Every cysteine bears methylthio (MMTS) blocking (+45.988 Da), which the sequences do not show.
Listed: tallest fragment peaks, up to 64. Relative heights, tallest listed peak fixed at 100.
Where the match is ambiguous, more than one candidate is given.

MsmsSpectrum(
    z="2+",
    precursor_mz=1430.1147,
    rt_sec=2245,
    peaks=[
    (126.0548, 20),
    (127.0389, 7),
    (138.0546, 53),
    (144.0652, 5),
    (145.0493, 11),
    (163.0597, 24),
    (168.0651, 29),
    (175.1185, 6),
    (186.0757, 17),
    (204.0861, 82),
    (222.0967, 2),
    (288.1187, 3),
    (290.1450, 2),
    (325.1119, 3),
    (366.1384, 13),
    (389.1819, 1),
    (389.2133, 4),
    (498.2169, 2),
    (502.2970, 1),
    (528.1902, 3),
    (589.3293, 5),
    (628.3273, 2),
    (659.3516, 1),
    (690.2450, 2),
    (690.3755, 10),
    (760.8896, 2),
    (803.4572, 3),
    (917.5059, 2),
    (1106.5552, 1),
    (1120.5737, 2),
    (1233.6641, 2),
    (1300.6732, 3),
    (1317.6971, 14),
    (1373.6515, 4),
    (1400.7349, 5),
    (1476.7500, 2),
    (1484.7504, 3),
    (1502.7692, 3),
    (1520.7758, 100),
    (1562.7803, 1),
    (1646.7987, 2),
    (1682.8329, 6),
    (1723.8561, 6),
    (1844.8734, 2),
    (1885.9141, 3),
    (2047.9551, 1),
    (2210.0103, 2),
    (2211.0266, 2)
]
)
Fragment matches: 138.0546: ox HexNAc fragment, 144.0652: ox HexNAc fragment, 168.0651: ox HexNAc-2H2O, 175.1185: y1+, 186.0757: ox HexNAc-H2O, 204.0861: ox HexNAc, 288.1187: b3+, 290.1450: y2+, 366.1384: ox HexHexNAc, 389.2133: y3+, 498.2169: b5-NH3+, 502.2970: y4+, 528.1902: ox Hex2HexNAc, 589.3293: y5+, 628.3273: b6+, 659.3516: Y0++, 690.3755: y6+, 760.8896: Y1++, 803.4572: y7+, 917.5059: y8+, 1317.6971: Y0+, 1520.7758: Y1+, 1723.8561: Y2+, 1885.9141: Y3+, 2047.9551: Y4+, 2210.0103: Y5+, 2211.0266: Y5+ isotope
Proposed peptide: TGEIN[+1540.5285]ITSIVDR selected as M+1
Estimated confidence: 90%
PTMs: an N-glycan of composition HexNAc2Hex7 on N5
Chemical formula: C113H192N18O66
Monoisotopic mass: 2857.2221 Da
Explained intensity: 78%
Backbone bonds with an ion: 9 of 11
Protein match: Desmoglein-1 (DSG1, Q02413)
Residues: 106-117
Protein's organism: Homo sapiens
Neutral mass: 2858.215 Da (M+1 peak)
Residues the ladder does not order: T1-E3

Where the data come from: The study covers Caenorhabditis elegans and Homo sapiens. Experimental condition: strain: HEK293; material: cells; genotype: HA::AdipoR2 stable expression; extract: anti-HA immunoprecipitate; method: Q Exactive HF, HCD. Proteins were subjected to digestion with trypsin. These are HCD spectra.